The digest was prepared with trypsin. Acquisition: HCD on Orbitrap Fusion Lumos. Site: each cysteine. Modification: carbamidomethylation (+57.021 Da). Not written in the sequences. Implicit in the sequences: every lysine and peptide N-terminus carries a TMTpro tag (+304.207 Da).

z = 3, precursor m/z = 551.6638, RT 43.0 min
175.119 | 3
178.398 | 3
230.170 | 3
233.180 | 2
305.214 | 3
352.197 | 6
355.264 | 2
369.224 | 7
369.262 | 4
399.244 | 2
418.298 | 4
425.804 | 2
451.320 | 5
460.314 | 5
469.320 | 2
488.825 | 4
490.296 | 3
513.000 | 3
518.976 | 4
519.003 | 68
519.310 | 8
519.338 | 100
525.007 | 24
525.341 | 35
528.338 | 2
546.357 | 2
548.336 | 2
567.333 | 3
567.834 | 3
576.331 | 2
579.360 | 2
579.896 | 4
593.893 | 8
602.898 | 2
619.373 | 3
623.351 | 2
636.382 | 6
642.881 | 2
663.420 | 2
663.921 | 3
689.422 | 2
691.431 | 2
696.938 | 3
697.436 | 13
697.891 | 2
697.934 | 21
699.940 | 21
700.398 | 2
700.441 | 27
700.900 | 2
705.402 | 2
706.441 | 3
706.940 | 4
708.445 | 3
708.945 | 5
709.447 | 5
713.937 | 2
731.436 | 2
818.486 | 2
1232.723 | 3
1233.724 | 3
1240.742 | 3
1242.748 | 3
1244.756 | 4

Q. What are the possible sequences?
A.
#1 KLS(+79.97)GPLPPR (prob. 99%)

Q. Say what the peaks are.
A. 175.119 y1 | 305.214 intact tag | 352.197 y3-NH3 | 369.224 y3 | 369.262 b1 2+ | 425.804 b2 2+ | 460.314 b3-H3PO4 2+ | 488.825 b4-H3PO4 2+ | 519.003 parent-H3PO4 3+ | 519.338 parent-H3PO4 3+ isotope | 579.360 y5 | 593.893 b6-H3PO4 2+ | 636.382 y6 | 642.881 b6 2+ | 705.402 y7-H3PO4 | 818.486 y8-H3PO4